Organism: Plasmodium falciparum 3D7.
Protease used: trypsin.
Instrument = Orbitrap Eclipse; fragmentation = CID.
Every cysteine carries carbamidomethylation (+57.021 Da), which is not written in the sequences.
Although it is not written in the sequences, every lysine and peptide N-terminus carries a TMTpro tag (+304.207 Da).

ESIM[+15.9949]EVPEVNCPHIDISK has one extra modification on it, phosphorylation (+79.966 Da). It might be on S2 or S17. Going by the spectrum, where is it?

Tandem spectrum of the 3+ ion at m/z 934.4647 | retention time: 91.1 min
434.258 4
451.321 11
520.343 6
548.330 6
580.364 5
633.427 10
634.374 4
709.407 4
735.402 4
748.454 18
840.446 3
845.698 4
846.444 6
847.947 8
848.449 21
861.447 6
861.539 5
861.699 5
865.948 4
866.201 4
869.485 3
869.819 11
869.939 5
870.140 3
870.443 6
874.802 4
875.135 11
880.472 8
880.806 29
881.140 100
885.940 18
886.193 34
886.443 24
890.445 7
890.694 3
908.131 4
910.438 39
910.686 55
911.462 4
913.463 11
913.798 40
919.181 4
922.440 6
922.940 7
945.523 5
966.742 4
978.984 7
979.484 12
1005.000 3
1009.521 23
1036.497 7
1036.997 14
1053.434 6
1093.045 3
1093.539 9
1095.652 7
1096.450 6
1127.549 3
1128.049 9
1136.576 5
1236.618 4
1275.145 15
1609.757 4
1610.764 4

S17 is the modified position, so the peptide reads ESIM[+15.9949]EVPEVNCPHIDIS[+79.9663]K. b3 at 634.374 and b6 at 1009.521 can be explained by S17 but not by S2.

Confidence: almost certain
Peak assignments: 1009.52 -> b6; 748.45 -> y4-H3PO4; 451.32 -> y1; 633.43 -> y3-H3PO4; 847.95 -> y12-H3PO4²⁺; 1095.65 -> y7-H3PO4; 520.34 -> y2-H3PO4; 548.33 -> y7-H3PO4²⁺; 861.54 -> y5-H3PO4; 945.52 -> b6-CH4SO; 434.26 -> b1; 634.37 -> b3